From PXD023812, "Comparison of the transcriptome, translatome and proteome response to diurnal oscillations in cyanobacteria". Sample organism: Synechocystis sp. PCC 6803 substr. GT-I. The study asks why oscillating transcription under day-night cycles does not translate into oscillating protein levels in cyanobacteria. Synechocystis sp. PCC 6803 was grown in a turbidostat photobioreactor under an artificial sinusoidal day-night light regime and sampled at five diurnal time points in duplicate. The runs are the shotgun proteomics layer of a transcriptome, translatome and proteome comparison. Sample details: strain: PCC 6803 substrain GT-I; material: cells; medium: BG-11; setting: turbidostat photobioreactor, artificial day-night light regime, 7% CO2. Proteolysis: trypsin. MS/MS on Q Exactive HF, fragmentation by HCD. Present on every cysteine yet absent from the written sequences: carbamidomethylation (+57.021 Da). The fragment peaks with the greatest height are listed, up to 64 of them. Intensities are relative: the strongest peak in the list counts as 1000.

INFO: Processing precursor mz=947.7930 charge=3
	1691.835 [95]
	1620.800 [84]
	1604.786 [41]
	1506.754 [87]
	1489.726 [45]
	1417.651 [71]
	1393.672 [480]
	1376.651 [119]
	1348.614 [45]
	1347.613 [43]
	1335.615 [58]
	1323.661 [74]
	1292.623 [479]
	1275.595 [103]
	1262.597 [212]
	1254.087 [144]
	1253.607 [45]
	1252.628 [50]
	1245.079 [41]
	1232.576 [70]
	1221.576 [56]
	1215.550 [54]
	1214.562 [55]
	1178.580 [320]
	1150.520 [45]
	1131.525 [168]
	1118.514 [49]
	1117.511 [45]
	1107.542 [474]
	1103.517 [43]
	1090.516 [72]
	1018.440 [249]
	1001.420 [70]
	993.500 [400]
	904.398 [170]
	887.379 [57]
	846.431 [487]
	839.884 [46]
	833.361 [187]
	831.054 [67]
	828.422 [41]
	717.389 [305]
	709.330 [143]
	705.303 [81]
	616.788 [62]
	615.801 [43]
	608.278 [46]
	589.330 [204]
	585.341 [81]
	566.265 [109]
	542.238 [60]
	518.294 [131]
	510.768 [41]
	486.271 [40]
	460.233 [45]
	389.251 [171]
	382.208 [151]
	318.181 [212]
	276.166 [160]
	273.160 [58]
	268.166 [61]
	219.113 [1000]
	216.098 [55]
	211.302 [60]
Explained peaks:
276.166 y2 +TR
389.251 y3 +L
518.294 y4 +E
589.330 y5 +A
717.389 y6 +Q
846.431 y7 +E
993.500 y8 +F
1107.542 y9 +N
1178.580 y10 +A
1292.623 y11 +N
1393.672 y12 +T
1506.754 y13 +L
1620.800 y14 +N
1691.835 y15 +A
1262.597 y22 2+
219.113 b2 +AF
318.181 b3 +V
585.341 b6 +PGI
1221.576 b11
1335.615 b12 +N
828.422 y7-H2O
1090.516 y9-NH3
1275.595 y11-NH3
1376.651 y12-NH3
1489.726 y13-NH3
1254.087 y22-NH3 2+
216.098 internal TN
268.166 internal PGI
382.208 internal PGIN
542.238 internal PGINC
705.303 internal PGINCY
Interpretation: AFVPGINCYQANLTNANFEQAELTR 0.99
Modified residues: only the fixed ones
Chemical formula: C124H189N35O40S
Precursor error: +0.7 ppm
Matched intensity: 73%
Bonds covered: 17 of 24
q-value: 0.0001
Source protein: Serine/threonine-protein kinase B (spkB, P74297)
Location: 464-488
Order not fixed by the main ion series: A1-F2, P4-I6, N7-Q10, T24-R25